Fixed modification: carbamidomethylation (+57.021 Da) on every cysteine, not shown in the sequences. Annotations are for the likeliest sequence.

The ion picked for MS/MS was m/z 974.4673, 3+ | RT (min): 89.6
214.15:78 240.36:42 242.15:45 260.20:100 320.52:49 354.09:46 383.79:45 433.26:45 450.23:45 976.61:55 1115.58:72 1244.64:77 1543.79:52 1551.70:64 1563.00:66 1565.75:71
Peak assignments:
mz,ion
260.20,y2
1115.58,y9
1244.64,y10
1565.75,y13
242.15,b2
214.15,a2
Candidates:
* QIGSVQQQGNAGGMGTYETIQHFNDIK [0.60]
Measured neutral mass: 2920.380 Da

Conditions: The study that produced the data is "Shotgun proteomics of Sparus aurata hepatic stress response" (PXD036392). The material is from Sparus aurata. The sample: material: liver; trial: net handling; time: 45 days. The enzyme used for digestion was trypsin. The measurements were made on Q Exactive.